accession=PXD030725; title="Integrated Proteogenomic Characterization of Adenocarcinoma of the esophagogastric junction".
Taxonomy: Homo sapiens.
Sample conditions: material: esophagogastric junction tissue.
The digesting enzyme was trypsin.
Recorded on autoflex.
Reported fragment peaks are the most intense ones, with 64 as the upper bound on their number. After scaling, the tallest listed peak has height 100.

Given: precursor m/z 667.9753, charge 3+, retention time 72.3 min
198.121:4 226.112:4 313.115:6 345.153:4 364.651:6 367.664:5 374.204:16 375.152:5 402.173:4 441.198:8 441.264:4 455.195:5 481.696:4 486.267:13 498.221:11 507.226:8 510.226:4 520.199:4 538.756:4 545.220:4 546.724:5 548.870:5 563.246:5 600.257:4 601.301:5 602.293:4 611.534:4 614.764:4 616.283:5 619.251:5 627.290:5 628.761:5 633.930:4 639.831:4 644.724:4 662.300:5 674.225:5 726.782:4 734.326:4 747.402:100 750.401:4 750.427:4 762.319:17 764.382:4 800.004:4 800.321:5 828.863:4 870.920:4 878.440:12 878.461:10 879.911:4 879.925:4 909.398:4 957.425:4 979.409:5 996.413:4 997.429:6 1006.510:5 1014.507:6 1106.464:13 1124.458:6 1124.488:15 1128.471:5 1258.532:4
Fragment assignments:
ion	m/z
y6	747.402
y6++	374.204
y7 +M	878.440
y8 +Q	1006.510
y14++	879.925
b6	762.319
b7 +F	909.398
b7++	455.195
b8 +S	996.413
b9 +Q	1124.488
y9-NH3++	538.756
y14-H2O++	870.920
b8-NH3	979.409
b9-H2O	1106.464
b10-H2O++	619.251
a6	734.326
precursor-NH3+++	662.300
internal PQIF	486.267
internal PQIFD	601.301
Likeliest peptide: DQAHFYFSQMPQIFDK
Confidence: strong, 90%
Modifications: none
Calculated mass: 2000.9091 Da
Intensity explained: 52%
Source protein: Cdc42-interacting protein 4 (TRIP10, Q15642)
Order taken from the database: D1-Q2, A3-Y6, P11-K16